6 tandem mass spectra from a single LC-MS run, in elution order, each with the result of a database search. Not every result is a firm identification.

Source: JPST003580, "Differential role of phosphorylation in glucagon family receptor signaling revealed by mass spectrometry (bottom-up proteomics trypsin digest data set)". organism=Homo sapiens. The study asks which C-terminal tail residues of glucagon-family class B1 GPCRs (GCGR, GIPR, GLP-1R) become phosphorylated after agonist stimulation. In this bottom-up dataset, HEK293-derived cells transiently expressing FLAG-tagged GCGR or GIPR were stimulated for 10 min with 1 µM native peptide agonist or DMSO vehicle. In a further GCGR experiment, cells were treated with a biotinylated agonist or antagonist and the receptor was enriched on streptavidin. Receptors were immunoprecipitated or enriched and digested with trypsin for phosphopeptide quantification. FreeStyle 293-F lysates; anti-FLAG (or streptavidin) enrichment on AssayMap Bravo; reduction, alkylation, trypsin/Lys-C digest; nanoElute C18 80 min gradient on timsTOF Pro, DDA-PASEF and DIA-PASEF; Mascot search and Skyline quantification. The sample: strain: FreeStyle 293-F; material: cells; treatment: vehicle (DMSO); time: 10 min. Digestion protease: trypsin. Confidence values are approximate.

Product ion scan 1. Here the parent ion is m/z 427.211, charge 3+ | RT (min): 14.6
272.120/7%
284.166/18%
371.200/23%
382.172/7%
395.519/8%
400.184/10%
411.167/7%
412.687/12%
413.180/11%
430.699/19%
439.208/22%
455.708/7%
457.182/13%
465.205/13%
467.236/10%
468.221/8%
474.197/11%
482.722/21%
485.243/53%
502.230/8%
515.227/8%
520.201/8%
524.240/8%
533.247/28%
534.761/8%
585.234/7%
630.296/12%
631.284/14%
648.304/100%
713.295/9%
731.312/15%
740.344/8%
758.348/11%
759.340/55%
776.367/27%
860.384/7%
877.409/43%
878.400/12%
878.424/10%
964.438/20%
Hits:
* TLTSTQYNSHK, almost certain, 99%
Fragment ions:
272.120/7% = ?
284.166/18% = y2+
371.200/23% = y3+
382.172/7% = ?
395.519/8% = ?
400.184/10% = ?
411.167/7% = ?
412.687/12% = ?
413.180/11% = ?
430.699/19% = y7-NH3++
439.208/22% = y7++
455.708/7% = ?
457.182/13% = ?
465.205/13% = ?
467.236/10% = y4-H2O+
468.221/8% = ?
474.197/11% = ?
482.722/21% = y8++
485.243/53% = y4+
502.230/8% = ?
515.227/8% = ?
520.201/8% = ?
524.240/8% = y9-H2O++
533.247/28% = y9++
534.761/8% = ?
585.234/7% = ?
630.296/12% = y5-H2O+
631.284/14% = y5-NH3+
648.304/100% = y5+
713.295/9% = ?
731.312/15% = ?
740.344/8% = ?
758.348/11% = y6-H2O+
759.340/55% = y6-NH3+
776.367/27% = y6+
860.384/7% = y7-NH3+
877.409/43% = y7+
878.400/12% = ?
878.424/10% = ?
964.438/20% = y8+

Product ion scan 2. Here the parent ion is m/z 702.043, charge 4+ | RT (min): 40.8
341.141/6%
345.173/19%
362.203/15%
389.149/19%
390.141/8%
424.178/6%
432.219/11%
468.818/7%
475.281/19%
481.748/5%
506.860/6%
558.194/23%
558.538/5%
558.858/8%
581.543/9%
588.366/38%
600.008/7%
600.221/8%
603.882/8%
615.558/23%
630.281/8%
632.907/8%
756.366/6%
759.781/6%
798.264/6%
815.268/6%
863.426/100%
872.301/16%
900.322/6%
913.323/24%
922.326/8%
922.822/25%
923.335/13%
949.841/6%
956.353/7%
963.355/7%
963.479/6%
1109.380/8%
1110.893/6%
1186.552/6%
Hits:
* ATC(+57.02)C(+57.02)SDHLHC(+57.02)C(+57.02)PQDTVC(+57.02)DLIQSK, highly likely, 90%
Fragment ions:
341.141/6% = int. PQD
345.173/19% = y3-NH3+
362.203/15% = y3+
389.149/19% = ?
390.141/8% = ?
424.178/6% = ?
432.219/11% = y7++
468.818/7% = ?
475.281/19% = y4+
481.748/5% = y8++
506.860/6% = ?
558.194/23% = ?
558.538/5% = ?
558.858/8% = ?
581.543/9% = b14+++
588.366/38% = y5+
600.008/7% = ?
600.221/8% = ?
603.882/8% = ?
615.558/23% = ?
630.281/8% = ?
632.907/8% = ?
756.366/6% = ?
759.781/6% = ?
798.264/6% = ?
815.268/6% = ?
863.426/100% = y7+
872.301/16% = ?
900.322/6% = ?
913.323/24% = b15-H2O++
922.326/8% = b15++
922.822/25% = ?
923.335/13% = ?
949.841/6% = ?
956.353/7% = ?
963.355/7% = b16-NH3++
963.479/6% = ?
1109.380/8% = b18++
1110.893/6% = ?
1186.552/6% = ?

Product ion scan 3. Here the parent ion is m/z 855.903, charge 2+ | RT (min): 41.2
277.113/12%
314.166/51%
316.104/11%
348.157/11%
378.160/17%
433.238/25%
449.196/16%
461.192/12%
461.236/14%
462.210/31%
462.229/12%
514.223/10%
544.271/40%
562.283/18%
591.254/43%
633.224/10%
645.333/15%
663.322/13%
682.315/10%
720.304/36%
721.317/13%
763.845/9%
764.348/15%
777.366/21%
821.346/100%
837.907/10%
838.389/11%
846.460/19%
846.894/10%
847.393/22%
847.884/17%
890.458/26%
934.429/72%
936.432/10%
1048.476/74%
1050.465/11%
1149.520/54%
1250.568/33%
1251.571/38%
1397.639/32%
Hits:
* IAEFTTNLTEEE(+57.02)EK, less likely, 35%
* IAEFTTNLTEEEE(+57.02)K, less likely, 30%
* IAEFTTNLTEE(+57.02)EEK, less likely, 5%
Fragment ions (first sequence):
277.113/12% = ?
314.166/51% = b3+
316.104/11% = ?
348.157/11% = ?
378.160/17% = ?
433.238/25% = ?
449.196/16% = ?
461.192/12% = ?
461.236/14% = b4+
462.210/31% = y3+
462.229/12% = ?
514.223/10% = ?
544.271/40% = b5-H2O+
562.283/18% = b5+
591.254/43% = y4+
633.224/10% = ?
645.333/15% = ?
663.322/13% = b6+
682.315/10% = ?
720.304/36% = y5+
721.317/13% = ?
763.845/9% = y12++
764.348/15% = y12++ 13C
777.366/21% = b7+
821.346/100% = y6+
837.907/10% = ?
838.389/11% = ?
846.460/19% = ?
846.894/10% = prec-H2O++
847.393/22% = prec-NH3++
847.884/17% = ?
890.458/26% = b8+
934.429/72% = y7+
936.432/10% = ?
1048.476/74% = y8+
1050.465/11% = ?
1149.520/54% = y9+
1250.568/33% = y10+
1251.571/38% = y10+ 13C
1397.639/32% = y11+

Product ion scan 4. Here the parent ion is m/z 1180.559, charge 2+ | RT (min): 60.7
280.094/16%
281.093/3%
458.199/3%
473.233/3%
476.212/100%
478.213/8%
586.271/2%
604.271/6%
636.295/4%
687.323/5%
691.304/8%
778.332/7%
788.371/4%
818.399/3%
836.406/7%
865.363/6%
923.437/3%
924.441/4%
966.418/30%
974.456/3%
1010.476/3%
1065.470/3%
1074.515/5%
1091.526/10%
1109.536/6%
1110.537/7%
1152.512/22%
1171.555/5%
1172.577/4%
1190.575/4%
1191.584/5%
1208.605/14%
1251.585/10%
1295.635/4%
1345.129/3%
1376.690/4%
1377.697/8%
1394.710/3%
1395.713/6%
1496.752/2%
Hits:
* QSSGLYSLSSVVSVTSSSQPVTC(+57.02), almost certain, 99%
Fragment ions:
280.094/16% = y2+
281.093/3% = ?
458.199/3% = y4-H2O+
473.233/3% = b5+
476.212/100% = y4+
478.213/8% = ?
586.271/2% = ?
604.271/6% = y5+
636.295/4% = b6+
687.323/5% = ?
691.304/8% = y6+
778.332/7% = y7+
788.371/4% = ?
818.399/3% = b8-H2O+
836.406/7% = b8+
865.363/6% = y8+
923.437/3% = b9+
924.441/4% = ?
966.418/30% = y9+
974.456/3% = ?
1010.476/3% = b10+
1065.470/3% = y10+
1074.515/5% = ?
1091.526/10% = b11-H2O+
1109.536/6% = b11+
1110.537/7% = b11+ 13C
1152.512/22% = y11+
1171.555/5% = prec-H2O++
1172.577/4% = ?
1190.575/4% = ?
1191.584/5% = b12-NH3+
1208.605/14% = b12+
1251.585/10% = y12+
1295.635/4% = b13+
1345.129/3% = ?
1376.690/4% = b14-H2O+
1377.697/8% = ?
1394.710/3% = b14+
1395.713/6% = ?
1496.752/2% = ?

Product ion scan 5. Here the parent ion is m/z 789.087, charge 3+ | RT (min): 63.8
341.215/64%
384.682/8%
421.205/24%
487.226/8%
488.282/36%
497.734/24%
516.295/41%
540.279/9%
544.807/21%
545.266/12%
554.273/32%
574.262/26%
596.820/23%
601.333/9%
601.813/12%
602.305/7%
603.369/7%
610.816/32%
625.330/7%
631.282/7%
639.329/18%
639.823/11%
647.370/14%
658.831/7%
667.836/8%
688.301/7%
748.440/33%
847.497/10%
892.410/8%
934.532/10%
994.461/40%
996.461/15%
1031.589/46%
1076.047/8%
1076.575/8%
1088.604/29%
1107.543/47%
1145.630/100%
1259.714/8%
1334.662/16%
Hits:
* QMLLFLKDVGIEDNQLGAFLT, less likely, 35%
Fragment ions:
341.215/64% = ?
384.682/8% = ?
421.205/24% = ?
487.226/8% = ?
488.282/36% = ?
497.734/24% = ?
516.295/41% = ?
540.279/9% = ?
544.807/21% = b9++
545.266/12% = ?
554.273/32% = ?
574.262/26% = ?
596.820/23% = ?
601.333/9% = ?
601.813/12% = ?
602.305/7% = ?
603.369/7% = ?
610.816/32% = ?
625.330/7% = ?
631.282/7% = ?
639.329/18% = ?
639.823/11% = ?
647.370/14% = ?
658.831/7% = ?
667.836/8% = ?
688.301/7% = ?
748.440/33% = ?
847.497/10% = ?
892.410/8% = ?
934.532/10% = ?
994.461/40% = ?
996.461/15% = ?
1031.589/46% = ?
1076.047/8% = ?
1076.575/8% = ?
1088.604/29% = b9+
1107.543/47% = y10+
1145.630/100% = b10+
1259.714/8% = ?
1334.662/16% = ?

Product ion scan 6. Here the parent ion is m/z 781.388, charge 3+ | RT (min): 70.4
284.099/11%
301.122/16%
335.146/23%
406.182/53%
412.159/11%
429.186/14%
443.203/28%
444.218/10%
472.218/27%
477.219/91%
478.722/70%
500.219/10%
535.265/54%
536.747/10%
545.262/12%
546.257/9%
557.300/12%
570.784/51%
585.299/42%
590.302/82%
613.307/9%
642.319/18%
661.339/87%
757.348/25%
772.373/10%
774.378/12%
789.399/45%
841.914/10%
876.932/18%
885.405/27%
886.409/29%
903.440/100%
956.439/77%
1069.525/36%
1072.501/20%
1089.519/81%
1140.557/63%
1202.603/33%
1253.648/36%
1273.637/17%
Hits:
* LNNALGEEVEALISELC(+57.02)KPNE, about even, 60%
Fragment ions:
284.099/11% = ?
301.122/16% = ?
335.146/23% = ?
406.182/53% = ?
412.159/11% = ?
429.186/14% = ?
443.203/28% = ?
444.218/10% = ?
472.218/27% = ?
477.219/91% = ?
478.722/70% = ?
500.219/10% = ?
535.265/54% = ?
536.747/10% = y9-NH3++
545.262/12% = y9++
546.257/9% = ?
557.300/12% = ?
570.784/51% = ?
585.299/42% = ?
590.302/82% = ?
613.307/9% = ?
642.319/18% = ?
661.339/87% = ?
757.348/25% = ?
772.373/10% = ?
774.378/12% = ?
789.399/45% = ?
841.914/10% = ?
876.932/18% = ?
885.405/27% = ?
886.409/29% = ?
903.440/100% = ?
956.439/77% = ?
1069.525/36% = b10+
1072.501/20% = y9-NH3+
1089.519/81% = y9+
1140.557/63% = b11+
1202.603/33% = y10+
1253.648/36% = b12+
1273.637/17% = y11+